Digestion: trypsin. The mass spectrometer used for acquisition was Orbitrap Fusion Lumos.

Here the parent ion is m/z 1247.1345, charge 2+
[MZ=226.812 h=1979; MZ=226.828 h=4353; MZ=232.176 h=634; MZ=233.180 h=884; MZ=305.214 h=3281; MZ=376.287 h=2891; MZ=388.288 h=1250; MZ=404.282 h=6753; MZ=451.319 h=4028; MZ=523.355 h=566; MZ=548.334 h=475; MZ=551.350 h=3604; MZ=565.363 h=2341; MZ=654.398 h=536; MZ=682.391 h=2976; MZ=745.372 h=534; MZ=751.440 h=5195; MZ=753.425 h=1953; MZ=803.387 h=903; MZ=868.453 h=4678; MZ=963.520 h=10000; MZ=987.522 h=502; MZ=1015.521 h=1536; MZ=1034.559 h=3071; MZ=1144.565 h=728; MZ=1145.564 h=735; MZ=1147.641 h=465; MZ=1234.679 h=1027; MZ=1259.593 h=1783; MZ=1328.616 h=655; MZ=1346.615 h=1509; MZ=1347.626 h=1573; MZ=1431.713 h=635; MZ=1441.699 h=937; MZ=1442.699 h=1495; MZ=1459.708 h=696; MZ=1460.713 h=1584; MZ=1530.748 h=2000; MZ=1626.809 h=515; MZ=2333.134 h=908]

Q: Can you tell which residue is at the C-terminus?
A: K = lysine.

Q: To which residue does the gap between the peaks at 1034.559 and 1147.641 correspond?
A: Subtraction gives 113.082, which matches the residue mass of leucine or isoleucine (L/I) (113.084).

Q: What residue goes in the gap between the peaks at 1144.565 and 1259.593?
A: Observed 115.028, residue mass 115.027, matched to aspartate (D).

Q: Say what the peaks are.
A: y1 (451.319), y2 (565.363), y3 (751.440), y5 (963.520), y6 (1034.559), y7 (1147.641), y8 (1234.679), b1 (404.282), b2 (551.350), b3 (682.391), b4 (753.425), b5 (868.453), b6 (1015.521), b7 (1144.565), b8 (1259.593), b9 (1346.615), b10 (1459.708), b11 (1530.748), y2-NH3 (548.334), b9-H2O (1328.616), b10-H2O (1441.699), a1 (376.287), a2 (523.355), a3 (654.398), a6 (987.522), a10 (1431.713), tag ion (305.214), b7 isotope (1145.564), b9 isotope (1347.626), b10-H2O isotope (1442.699)

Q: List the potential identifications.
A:
* [+304.2071]-VFMADFEDSLAPDWNK[+304.2071], 0.99

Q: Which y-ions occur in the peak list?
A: y1, y2, y3, y5, y6, y7 and y8.

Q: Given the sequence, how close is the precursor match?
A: Error +0.1 ppm vs. calculated m/z 1247.1344.